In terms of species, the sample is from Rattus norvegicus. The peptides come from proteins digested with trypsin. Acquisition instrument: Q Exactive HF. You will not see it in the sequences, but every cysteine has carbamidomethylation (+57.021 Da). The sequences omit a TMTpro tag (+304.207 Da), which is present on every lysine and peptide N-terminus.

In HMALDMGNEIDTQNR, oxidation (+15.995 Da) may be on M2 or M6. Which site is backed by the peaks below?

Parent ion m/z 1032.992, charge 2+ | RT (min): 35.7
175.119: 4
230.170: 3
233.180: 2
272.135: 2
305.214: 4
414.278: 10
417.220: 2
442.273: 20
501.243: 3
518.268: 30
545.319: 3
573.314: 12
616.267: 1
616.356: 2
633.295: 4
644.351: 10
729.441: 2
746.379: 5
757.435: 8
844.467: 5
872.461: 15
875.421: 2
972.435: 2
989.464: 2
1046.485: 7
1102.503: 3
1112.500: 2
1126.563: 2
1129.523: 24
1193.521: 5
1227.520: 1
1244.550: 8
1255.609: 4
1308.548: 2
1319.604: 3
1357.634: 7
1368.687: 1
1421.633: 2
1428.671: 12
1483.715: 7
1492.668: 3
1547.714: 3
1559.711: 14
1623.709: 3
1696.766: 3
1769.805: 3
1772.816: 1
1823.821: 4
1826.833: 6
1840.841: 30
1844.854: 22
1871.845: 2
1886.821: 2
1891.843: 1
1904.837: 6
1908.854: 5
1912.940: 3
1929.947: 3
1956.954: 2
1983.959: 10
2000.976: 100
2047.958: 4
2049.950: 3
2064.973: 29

The modification is placed on M6, which gives HMALDM(+15.99)GNEIDTQNR. The signal assigned to b2 at 573.314, b3 at 644.351 and b5 at 872.461 is compatible with M6 and not with M2.

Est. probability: 99%
Fragment assignments: y1 (175.119) | y2-NH3 (272.135) | tag ion (305.214) | a1 (414.278) | y3 (417.220) | b1 (442.273) | y4-NH3 (501.243) | y4 (518.268) | a2 (545.319) | b2 (573.314) | y5-NH3 (616.267) | a3 (616.356) | y5 (633.295) | b3 (644.351) | a4 (729.441) | y6 (746.379) | b4 (757.435) | a5 (844.467) | b5 (872.461) | y7 (875.421) | y8-NH3 (972.435) | y8 (989.464) | y9 (1046.485) | b8-CH4SO (1126.563) | y10-CH4SO (1129.523) | y10 (1193.521) | y11-CH4SO (1244.550) | b9-CH4SO (1255.609) | y11 (1308.548) | b9 (1319.604) | y12-CH4SO (1357.634) | b10-CH4SO (1368.687) | y12 (1421.633) | y13-CH4SO (1428.671) | b11-CH4SO (1483.715) | y13 (1492.668) | b11 (1547.714) | y14-CH4SO (1559.711) | y14 (1623.709) | precursor (2064.973)